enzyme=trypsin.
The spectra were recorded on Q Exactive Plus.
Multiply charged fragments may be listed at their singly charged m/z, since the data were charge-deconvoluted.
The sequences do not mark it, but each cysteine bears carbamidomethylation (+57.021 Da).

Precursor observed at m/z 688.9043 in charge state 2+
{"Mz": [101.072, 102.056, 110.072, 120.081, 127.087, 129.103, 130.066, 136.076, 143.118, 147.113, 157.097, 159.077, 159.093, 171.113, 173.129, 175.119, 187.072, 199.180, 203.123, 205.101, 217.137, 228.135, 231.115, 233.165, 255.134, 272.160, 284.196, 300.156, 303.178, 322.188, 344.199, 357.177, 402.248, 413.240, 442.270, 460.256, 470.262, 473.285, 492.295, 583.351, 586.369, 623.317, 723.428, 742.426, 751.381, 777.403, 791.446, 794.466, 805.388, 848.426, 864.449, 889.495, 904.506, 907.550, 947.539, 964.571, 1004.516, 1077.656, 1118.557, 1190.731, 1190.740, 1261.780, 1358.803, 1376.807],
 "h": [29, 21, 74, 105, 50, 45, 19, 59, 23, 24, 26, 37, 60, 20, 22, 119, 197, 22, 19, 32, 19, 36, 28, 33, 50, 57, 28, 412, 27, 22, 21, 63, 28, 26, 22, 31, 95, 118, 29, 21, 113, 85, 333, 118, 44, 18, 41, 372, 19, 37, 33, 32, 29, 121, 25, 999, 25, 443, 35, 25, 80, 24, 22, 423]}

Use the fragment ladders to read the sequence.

Precursor: m/z 688.9043; charge: 2+; neutral mass: 1375.794 Da.

Take water plus a proton (19.018) as the start and read the y series from the C-terminus:
y1 175.119: +156.101 = R
y2 303.178: +128.059 = Q
y3 402.248: +99.070 = V
y4 473.285: +71.037 = A
y5 586.369: +113.084 = L/I
y6 723.428: +137.059 = H
y7 794.466: +71.038 = A
y8 907.550: +113.084 = L/I
y9 964.571: +57.021 = G
y10 1077.656: +113.085 = L/I
y11 1190.740: +113.084 = L/I
y12 1261.780: +71.040 = A
What remains between the final y ion and the whole peptide (MH+)? 115.02 = D

b ladder (N-terminus first), start = proton (1.007):
b? 187.072: +186.065 = a gap, perhaps W, or A + D, or E + G
b? 300.156: +113.084 = L/I
b? 413.240: +113.084 = L/I
b? 470.262: +57.022 = G
b? 583.351: +113.089 = L/I
b? 791.446: +208.095 = a gap, perhaps A + H

The match is the peptide DALIGLAHIAVQR. Its calculated mass is 1375.794 Da. Caveat: nothing in these steps tells L from I.

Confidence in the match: 99%
Explained peaks: y1 at 175.119, y2 at 303.178, y3 at 402.248, y4 at 473.285, y5 at 586.369, y6 at 723.428, y7 at 794.466, y8 at 907.550, y9 at 964.571, y10 at 1077.656, y11 at 1190.740, y12 at 1261.780, b2 at 187.072, b3 at 300.156, b4 at 413.240, b5 at 470.262, b6 at 583.351, b8 at 791.446, y9-NH3 at 947.539, a2 at 159.077, a3 at 272.160, a5 at 442.270, precursor at 1376.807, internal-IG-CO at 143.118, internal-IG at 171.113, internal-VQ at 228.135, internal-LIG at 284.196, internal-LAH at 322.188, imm(Q) at 101.072, imm(H) at 110.072